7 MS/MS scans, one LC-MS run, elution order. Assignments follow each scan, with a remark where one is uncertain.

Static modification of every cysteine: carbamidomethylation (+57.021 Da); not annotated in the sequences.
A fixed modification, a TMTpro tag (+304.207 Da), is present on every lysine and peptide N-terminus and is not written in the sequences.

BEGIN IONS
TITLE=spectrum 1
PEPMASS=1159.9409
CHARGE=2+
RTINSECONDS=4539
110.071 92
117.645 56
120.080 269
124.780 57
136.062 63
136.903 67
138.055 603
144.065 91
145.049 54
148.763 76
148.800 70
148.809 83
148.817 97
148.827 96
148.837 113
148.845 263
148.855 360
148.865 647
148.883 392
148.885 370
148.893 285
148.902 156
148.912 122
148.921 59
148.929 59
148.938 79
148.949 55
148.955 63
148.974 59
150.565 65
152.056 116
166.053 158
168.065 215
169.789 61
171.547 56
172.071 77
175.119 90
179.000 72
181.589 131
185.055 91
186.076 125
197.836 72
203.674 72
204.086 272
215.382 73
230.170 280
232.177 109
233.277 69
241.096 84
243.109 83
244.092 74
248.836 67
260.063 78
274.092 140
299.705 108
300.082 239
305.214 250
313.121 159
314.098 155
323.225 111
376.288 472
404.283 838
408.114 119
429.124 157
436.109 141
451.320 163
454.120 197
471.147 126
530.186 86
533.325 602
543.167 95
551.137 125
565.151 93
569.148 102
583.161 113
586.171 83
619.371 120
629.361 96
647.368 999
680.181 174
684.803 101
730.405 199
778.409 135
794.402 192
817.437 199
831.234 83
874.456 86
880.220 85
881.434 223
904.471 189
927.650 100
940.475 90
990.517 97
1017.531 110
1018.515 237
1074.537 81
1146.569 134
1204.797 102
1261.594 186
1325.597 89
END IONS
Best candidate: VENMSSNQDGNDS[+79.9663]DEFM[+15.9949] [0.40]; else VENMSS[+79.9663]NQDGNDSDEFM[+15.9949] [0.25]; else VENMS[+79.9663]SNQDGNDSDEFM[+15.9949] [0.20]
Interpreted peaks (best match): Imm-F = 120.080; y1 = 166.053; whole tag = 305.214; y2 = 313.121; a1 = 376.288; b1 = 404.283; b2 = 533.325; a3 = 619.371; b3-H2O = 629.361; b3 = 647.368; b4 = 778.409

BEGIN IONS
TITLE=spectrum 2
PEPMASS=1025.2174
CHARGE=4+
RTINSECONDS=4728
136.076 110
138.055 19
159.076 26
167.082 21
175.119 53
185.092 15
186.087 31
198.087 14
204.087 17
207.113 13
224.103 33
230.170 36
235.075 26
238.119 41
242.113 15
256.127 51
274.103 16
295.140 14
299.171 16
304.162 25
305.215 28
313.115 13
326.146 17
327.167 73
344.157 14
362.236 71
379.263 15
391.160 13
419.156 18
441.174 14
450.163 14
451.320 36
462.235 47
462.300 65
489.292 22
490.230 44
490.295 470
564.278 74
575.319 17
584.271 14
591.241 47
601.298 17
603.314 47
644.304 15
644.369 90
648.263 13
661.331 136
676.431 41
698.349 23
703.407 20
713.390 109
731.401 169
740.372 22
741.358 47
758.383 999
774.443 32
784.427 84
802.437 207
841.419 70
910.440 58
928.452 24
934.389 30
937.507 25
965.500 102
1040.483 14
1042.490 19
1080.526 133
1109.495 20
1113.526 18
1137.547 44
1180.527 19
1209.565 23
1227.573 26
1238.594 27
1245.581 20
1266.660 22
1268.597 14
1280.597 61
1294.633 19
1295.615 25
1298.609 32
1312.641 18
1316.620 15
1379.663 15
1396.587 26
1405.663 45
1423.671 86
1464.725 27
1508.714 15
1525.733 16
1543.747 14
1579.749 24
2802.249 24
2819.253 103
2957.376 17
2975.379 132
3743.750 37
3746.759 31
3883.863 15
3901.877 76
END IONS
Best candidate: GQPGSAYDGTGQPSAAYLSM[+15.9949]SQGAVANANST[+79.9663]PPPYER [0.85]; else GQPGSAYDGTGQPSAAYLSM[+15.9949]SQGAVANANS[+79.9663]TPPPYER [0.10]
Interpreted peaks (best match): Imm-Y = 136.076; internal-SA = 159.076; internal-PS-H2O = 167.082; y1 = 175.119; internal-PS = 185.092; internal-GQ = 186.087; internal-PGS-H2O = 224.103; internal-SM[+15.9949] = 235.075; internal-PSA-H2O = 238.119; internal-PGS = 242.113; internal-PSA = 256.127; internal-DGT = 274.103; internal-GAVA = 299.171; y2 = 304.162; whole tag = 305.215; internal-PSAA = 327.167; internal-GTGQ = 344.157; b1 = 362.236; internal-SM[+15.9949]SQ = 450.163; a2 = 462.300; internal-PSAAY = 490.230; b2 = 490.295; y4 = 564.278; internal-PPPYE = 584.271; internal-PGSAYD = 591.241; internal-PSAAYL = 603.314; y5-NH3 = 644.304; b4 = 644.369; y5 = 661.331; a5 = 703.407; b5-H2O = 713.390; b5 = 731.401; y6-H2O = 740.372; y6-NH3 = 741.358; y6 = 758.383; a6 = 774.443; b6-H2O = 784.427; b6 = 802.437; y7-H3PO4 = 841.419; y8-H3PO4 = 928.452; a7 = 937.507; b7 = 965.500; y9-H3PO4 = 1042.490; b8 = 1080.526; y10-H3PO4 = 1113.526; b9 = 1137.547; y11-H3PO4 = 1227.573; b10 = 1238.594; b11 = 1295.615; y12-H3PO4 = 1298.609; y12 = 1396.587; b12-H2O = 1405.663; b12 = 1423.671; y15-H3PO4 = 1525.733

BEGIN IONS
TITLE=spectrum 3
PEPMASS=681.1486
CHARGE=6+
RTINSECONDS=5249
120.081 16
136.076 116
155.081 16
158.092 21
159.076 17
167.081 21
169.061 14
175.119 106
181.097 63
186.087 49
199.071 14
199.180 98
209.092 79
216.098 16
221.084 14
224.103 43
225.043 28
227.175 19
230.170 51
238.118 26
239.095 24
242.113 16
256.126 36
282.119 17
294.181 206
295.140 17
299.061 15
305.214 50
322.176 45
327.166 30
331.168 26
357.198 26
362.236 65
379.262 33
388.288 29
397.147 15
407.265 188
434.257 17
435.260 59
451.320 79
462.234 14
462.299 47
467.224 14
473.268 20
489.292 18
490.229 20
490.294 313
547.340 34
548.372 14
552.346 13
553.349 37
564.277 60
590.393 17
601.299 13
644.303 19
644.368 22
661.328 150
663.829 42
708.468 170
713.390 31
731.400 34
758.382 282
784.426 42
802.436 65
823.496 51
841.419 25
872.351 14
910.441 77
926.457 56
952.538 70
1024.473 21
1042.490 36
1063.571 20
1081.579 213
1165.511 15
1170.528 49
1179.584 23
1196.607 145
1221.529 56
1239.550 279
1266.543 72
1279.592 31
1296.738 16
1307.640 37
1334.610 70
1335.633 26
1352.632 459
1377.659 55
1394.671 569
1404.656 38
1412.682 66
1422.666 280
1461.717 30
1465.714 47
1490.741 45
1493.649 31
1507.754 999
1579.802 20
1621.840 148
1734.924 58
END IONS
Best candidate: GQPGSAYDGTGQPSAAYLSMSQGAVANANST[+79.9663]PPPYER [0.80]; else GQPGSAYDGTGQPSAAYLSMSQGAVANANS[+79.9663]TPPPYER [0.05]
Interpreted peaks (best match): Imm-Y = 136.076; y1-NH3 = 158.092; y1 = 175.119; whole tag = 305.214; y5++ = 331.168; b1 = 362.236; a2 = 462.299; y3 = 467.224; b2-NH3 = 473.268; b2 = 490.294; y4 = 564.277; y5-NH3 = 644.303; b4 = 644.368; y5 = 661.328; b5-H2O = 713.390; b5 = 731.400; y6 = 758.382; b6-H2O = 784.426; b6 = 802.436; y7-H3PO4 = 841.419; y9-H3PO4 = 1042.490

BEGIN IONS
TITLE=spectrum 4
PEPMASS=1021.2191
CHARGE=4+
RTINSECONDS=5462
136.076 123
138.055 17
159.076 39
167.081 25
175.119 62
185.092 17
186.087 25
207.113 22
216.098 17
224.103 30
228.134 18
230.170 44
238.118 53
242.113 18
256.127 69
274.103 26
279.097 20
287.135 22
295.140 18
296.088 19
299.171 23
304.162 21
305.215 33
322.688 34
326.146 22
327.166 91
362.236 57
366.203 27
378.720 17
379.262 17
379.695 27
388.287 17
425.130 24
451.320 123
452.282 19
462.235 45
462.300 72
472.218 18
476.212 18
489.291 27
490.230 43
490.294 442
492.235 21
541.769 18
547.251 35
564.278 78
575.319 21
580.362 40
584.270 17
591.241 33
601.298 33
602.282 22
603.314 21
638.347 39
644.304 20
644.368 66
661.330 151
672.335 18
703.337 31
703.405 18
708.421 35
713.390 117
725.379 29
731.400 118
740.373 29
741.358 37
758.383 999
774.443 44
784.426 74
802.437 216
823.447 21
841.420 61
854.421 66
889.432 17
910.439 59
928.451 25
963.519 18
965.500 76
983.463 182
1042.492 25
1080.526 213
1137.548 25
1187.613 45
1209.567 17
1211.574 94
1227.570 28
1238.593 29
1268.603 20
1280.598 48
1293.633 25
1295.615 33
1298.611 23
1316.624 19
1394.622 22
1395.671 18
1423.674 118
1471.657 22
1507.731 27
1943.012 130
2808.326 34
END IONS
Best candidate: GQPGSAYDGTGQPSAAYLSMSQGAVANANST[+79.9663]PPPYER [0.85]; else GQPGSAYDGTGQPSAAYLSMSQGAVANANS[+79.9663]TPPPYER [0.10]
Interpreted peaks (best match): Imm-Y = 136.076; internal-SA = 159.076; internal-PS-H2O = 167.081; y1 = 175.119; internal-PS = 185.092; internal-GQ = 186.087; internal-SQ = 216.098; internal-PGS-H2O = 224.103; internal-GAV = 228.134; internal-PSA-H2O = 238.118; internal-PGS = 242.113; internal-PSA = 256.127; internal-DGT = 274.103; internal-YD = 279.097; y2-NH3 = 287.135; internal-GAVA = 299.171; y2 = 304.162; whole tag = 305.215; internal-PSAA = 327.166; b1 = 362.236; y6++ = 379.695; a2 = 462.300; internal-PGSAY = 476.212; internal-PSAAY = 490.230; b2 = 490.294; y4-NH3 = 547.251; y4 = 564.278; internal-PPPYE = 584.270; internal-PGSAYD = 591.241; internal-PSAAYL = 603.314; y5-NH3 = 644.304; b4 = 644.368; y5 = 661.330; a5 = 703.405; b5-H2O = 713.390; b5 = 731.400; y6-H2O = 740.373; y6-NH3 = 741.358; y6 = 758.383; a6 = 774.443; b6-H2O = 784.426; b6 = 802.437; y7-H3PO4 = 841.420; y8-H3PO4 = 928.451; b7 = 965.500; y9-H3PO4 = 1042.492; b8 = 1080.526; b9 = 1137.548; y11-H3PO4 = 1227.570; b10 = 1238.593; b11 = 1295.615; y12-H3PO4 = 1298.611; b12 = 1423.674

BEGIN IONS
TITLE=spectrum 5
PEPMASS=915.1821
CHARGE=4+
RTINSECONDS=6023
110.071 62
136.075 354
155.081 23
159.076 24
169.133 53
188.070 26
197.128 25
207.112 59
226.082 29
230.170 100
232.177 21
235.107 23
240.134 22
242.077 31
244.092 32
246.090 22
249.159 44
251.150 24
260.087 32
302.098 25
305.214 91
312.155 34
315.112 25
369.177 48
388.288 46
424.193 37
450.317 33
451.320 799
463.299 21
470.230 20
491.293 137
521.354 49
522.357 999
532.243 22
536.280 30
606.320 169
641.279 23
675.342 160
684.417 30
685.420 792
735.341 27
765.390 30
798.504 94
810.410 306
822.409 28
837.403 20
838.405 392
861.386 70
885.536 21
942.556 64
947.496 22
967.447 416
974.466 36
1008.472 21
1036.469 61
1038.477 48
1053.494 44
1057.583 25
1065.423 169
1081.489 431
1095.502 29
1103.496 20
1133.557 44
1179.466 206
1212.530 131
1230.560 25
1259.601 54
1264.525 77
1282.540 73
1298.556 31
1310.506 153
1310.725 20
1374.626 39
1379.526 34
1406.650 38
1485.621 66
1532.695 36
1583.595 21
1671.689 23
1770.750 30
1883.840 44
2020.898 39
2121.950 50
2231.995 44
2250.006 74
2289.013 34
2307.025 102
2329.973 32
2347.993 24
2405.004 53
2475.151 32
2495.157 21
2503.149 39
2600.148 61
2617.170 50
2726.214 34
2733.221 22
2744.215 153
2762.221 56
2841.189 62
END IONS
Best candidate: WDS[+79.9663]YENMSADGEVLHTQGPVDGSLYAK [0.99]
Interpreted peaks: Imm-H = 110.071; Imm-Y = 136.075; internal-GP = 155.081; internal-SA = 159.076; internal-PV-CO = 169.133; internal-PV = 197.128; internal-YA-CO = 207.112; internal-EN-H2O = 226.082; internal-YA = 235.107; internal-DGS-H2O = 242.077; internal-EN = 244.092; internal-NM = 246.090; internal-LH = 251.150; internal-DGS = 260.087; internal-DGE = 302.098; whole tag = 305.214; internal-PVD = 312.155; internal-GPVD = 369.177; internal-HTQG = 424.193; y1 = 451.320; a1 = 463.299; b1 = 491.293; y2 = 522.357; b2 = 606.320; b3-H3PO4 = 675.342; y3 = 685.420; y4 = 798.504; b4-H3PO4 = 838.405; y5 = 885.536; y6 = 942.556; b5-H3PO4 = 967.447; y7 = 1057.583; b5 = 1065.423; b6-H3PO4 = 1081.489; b6 = 1179.466; b7-H3PO4 = 1212.530; b7 = 1310.506; y10 = 1310.725; b8-H2O = 1379.526; b10-H3PO4 = 1485.621; b10 = 1583.595; b12-H3PO4 = 1671.689; b13-H3PO4 = 1770.750; b14-H3PO4 = 1883.840; b15-H3PO4 = 2020.898; b16-H3PO4 = 2121.950; b17-H3PO4 = 2250.006; b18-H3PO4 = 2307.025; b17-H2O = 2329.973; b17 = 2347.993; b18 = 2405.004; b20-H3PO4 = 2503.149; b23-H3PO4 = 2762.221

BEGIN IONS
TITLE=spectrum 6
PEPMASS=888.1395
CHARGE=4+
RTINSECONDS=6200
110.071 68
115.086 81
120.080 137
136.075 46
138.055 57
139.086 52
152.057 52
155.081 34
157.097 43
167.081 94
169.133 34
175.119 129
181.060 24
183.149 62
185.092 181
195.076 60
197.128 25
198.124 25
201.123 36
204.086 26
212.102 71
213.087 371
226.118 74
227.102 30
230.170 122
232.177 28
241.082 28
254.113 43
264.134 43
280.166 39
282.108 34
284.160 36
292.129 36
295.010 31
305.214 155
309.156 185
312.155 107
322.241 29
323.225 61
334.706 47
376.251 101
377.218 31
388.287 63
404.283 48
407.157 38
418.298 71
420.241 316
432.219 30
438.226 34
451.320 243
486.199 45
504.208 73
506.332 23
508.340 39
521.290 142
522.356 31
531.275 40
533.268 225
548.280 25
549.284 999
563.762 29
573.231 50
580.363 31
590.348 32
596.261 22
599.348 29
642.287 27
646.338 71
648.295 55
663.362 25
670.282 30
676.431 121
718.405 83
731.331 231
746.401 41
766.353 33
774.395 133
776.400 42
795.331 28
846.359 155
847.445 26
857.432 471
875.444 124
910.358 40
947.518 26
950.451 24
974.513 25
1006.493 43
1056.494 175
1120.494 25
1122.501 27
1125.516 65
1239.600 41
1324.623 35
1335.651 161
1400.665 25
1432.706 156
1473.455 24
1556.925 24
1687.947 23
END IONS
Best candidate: DEPQTVPDVPSFGDS[+79.9663]PPLS[+79.9663]PIDM[+15.9949]DTQER [0.65]; else DEPQTVPDVPS[+79.9663]FGDSPPLS[+79.9663]PIDM[+15.9949]DTQER [0.15]; else DEPQTVPDVPS[+79.9663]FGDS[+79.9663]PPLSPIDM[+15.9949]DTQER [0.05]
Interpreted peaks (best match): Imm-F = 120.080; y1 = 175.119; internal-VPS = 284.160; internal-SFG = 292.129; whole tag = 305.214; internal-VPD = 312.155; internal-SFGD = 407.157; b1 = 420.241; y3 = 432.219; internal-PSFGD = 504.208; a2 = 521.290; b2-H2O = 531.275; y4 = 533.268; b2 = 549.284; b3 = 646.338; y5 = 648.295; y6-CH4SO = 731.331; a4 = 746.401; b4 = 774.395; y6 = 795.331; y7-CH4SO = 846.359; a5 = 847.445; b5-H2O = 857.432; b5 = 875.444; y7 = 910.358; b6 = 974.513; y9-CH4SO = 1056.494; y9 = 1120.494

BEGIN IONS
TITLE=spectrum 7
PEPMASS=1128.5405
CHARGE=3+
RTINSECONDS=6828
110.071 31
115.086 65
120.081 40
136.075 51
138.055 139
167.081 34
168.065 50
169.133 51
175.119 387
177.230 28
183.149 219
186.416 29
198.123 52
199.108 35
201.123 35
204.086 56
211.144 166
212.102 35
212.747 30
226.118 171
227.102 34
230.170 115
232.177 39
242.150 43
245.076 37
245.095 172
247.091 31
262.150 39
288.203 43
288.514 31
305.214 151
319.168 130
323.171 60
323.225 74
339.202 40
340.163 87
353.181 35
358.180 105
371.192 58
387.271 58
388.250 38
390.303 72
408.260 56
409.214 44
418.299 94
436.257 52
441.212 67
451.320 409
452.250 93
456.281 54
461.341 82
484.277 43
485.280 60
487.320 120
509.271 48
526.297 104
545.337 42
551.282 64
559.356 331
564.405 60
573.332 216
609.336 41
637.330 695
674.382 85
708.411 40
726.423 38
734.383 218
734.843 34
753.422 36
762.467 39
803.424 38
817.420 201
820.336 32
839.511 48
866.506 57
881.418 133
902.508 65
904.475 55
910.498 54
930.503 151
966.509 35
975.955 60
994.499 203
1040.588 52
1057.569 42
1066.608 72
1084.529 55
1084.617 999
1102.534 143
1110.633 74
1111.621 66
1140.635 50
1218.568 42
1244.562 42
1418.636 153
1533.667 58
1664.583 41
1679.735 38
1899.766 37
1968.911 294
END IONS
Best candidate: M[+15.9949]GQPM[+15.9949]LPILPPQLDSNDS[+79.9663]ETEDATVLR [0.95]
Interpreted peaks: y1 = 175.119; y2 = 288.203; whole tag = 305.214; internal-PPQ = 323.171; internal-PQL = 339.202; internal-PM[+15.9949]L = 358.180; y3 = 387.271; internal-LPPQ = 436.257; b1 = 452.250; b2 = 509.271; internal-PPQLD = 551.282; y5 = 559.356; b3-CH4SO = 573.332; a3 = 609.336; b3 = 637.330; y6 = 674.382; b4 = 734.383; y7 = 803.424; b5-CH4SO = 817.420; b5 = 881.418; y8 = 904.475; b6-CH4SO = 930.503; a6 = 966.509; b6 = 994.499; y10-H3PO4 = 1102.534; b8-CH4SO = 1140.635; y13-H3PO4 = 1418.636; y14-H3PO4 = 1533.667; y18-H3PO4 = 1968.911

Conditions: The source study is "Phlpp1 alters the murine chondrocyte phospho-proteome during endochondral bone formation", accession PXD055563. The biological material was derived from Mus musculus. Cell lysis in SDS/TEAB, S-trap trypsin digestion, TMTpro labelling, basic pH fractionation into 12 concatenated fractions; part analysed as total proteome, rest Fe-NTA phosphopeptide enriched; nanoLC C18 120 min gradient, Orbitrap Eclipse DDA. Sample conditions: material: chondrocytes; extract: phosphopeptide enriched (Fe-NTA); fraction: 05. The digesting enzyme was trypsin.